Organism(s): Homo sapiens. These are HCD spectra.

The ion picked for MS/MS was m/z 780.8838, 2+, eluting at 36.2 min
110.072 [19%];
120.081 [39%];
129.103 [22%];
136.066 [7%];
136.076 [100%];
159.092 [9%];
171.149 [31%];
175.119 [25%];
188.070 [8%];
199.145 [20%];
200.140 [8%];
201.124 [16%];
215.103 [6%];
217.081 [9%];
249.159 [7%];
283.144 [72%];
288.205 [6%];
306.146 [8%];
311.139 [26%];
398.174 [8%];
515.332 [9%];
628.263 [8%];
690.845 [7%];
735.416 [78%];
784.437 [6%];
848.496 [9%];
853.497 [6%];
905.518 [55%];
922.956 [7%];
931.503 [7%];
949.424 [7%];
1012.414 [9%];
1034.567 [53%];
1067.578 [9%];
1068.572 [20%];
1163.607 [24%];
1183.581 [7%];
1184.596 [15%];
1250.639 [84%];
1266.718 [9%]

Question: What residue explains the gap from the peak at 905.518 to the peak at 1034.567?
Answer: The spacing comes out at 129.049. That corresponds to glutamate (E), residue mass 129.043.

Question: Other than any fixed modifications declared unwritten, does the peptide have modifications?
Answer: Modifications to report: none.

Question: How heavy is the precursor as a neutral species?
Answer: Mass (neutral) 1559.753 Da, computed as (m/z − 1.00728) × 2.

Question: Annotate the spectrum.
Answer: y1+ +R = 175.119 | y2+ +I = 288.205 | y4+ +NI = 515.332 | y6+ +GY = 735.416 | y7+ +I = 848.496 | y8+ +G = 905.518 | y9+ +E = 1034.567 | y10+ +E = 1163.607 | y11+ +S = 1250.639 | b2+ +YF = 311.139 | b3+ +S = 398.174 | y12-NH3++ = 690.845 | a2+ = 283.144 | int SE = 217.081 | F immonium = 120.081 | Y immonium = 136.076

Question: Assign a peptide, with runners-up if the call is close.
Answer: {"YFSEEGIGYNIIR": "strong"}

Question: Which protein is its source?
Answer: Lysosomal acid glucosylceramidase (GBA1, P04062), residues 147 to 159.

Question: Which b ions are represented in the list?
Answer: b2 and b3.